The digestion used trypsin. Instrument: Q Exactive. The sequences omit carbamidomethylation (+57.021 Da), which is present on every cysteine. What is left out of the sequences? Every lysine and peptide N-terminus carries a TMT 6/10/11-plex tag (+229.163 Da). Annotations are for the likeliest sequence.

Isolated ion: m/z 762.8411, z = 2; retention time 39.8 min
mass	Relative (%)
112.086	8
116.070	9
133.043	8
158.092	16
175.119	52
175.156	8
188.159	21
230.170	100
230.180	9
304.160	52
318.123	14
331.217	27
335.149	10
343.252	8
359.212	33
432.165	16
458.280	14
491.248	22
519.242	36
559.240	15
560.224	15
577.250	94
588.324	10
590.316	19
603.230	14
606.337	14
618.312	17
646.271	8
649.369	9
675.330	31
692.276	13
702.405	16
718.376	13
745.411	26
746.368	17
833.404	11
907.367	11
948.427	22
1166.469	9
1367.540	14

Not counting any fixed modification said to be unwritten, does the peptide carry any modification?
Yes, it carries deamidation on N7.

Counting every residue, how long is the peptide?
A total of 11 residues.

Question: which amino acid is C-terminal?
Arginine, written R.

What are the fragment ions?
112.086	imm R-NH3
133.043	imm C(cam)
158.092	y1-NH3
175.119	y1
230.170	tag ion
318.123	y2-NH3
331.217	a1
335.149	y2
359.212	b1
432.165	y3-NH3
491.248	a2
519.242	b2
559.240	y4-H2O
560.224	y4-NH3
577.250	y4
590.316	a3
618.312	b3
675.330	b4
692.276	y5
718.376	a5
746.368	b5
833.404	b6
907.367	y8
948.427	b7
1166.469	y10

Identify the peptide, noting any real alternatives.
{"ECVGASN(+0.98)QNCR": "99%"}

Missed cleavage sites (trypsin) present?
No, none.